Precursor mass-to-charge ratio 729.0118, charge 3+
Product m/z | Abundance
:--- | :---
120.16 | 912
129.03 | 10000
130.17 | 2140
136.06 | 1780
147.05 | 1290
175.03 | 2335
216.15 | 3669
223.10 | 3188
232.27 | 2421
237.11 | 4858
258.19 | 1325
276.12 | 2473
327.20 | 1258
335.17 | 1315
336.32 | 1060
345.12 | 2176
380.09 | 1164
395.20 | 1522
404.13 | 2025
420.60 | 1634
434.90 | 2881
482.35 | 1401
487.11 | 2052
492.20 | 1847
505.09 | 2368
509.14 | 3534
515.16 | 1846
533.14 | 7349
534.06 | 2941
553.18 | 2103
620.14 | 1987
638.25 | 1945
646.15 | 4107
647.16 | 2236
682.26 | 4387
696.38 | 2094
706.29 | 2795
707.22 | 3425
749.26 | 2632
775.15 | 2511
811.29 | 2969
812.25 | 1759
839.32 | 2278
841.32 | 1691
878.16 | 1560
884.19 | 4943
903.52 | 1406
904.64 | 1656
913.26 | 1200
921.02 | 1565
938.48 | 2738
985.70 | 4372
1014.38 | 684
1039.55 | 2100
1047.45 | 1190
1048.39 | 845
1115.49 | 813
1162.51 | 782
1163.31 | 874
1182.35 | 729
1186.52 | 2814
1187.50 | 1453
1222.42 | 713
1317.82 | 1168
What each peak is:
m/z 147.05: y1+ +K
m/z 335.17: y3+ +TS
m/z 482.35: y4+ +F
m/z 839.32: y7+ +NDQ
m/z 938.48: y8+ +V
m/z 1039.55: y9+ +T
m/z 1186.52: y10+ +F
m/z 921.02: y16++
m/z 985.70: y17++ +E
m/z 216.15: b2+ +SK
m/z 345.12: b3+ +E
m/z 434.90: b8++
m/z 129.03: y1-H2O+
m/z 327.20: b3-H2O+
m/z 120.16: imm F
m/z 1187.50: y10+ iso1
Rank 1: SKEIESGHMFTVNDQFTSK 99%
Precursor error: -1.0 ppm
Explained intensity: 29%
Backbone bonds with an ion: 10 of 18
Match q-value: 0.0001

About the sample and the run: Sample from Xenopus laevis. Experimental condition: material: egg extract; extract: biotinylated H3.3 N-terminal tail peptide pull-down, streptavidin beads. The digestion used trypsin. Fragment spectra were generated by HCD and measured on Orbitrap Fusion. Fragment m/z values are accurate only to about 0.5.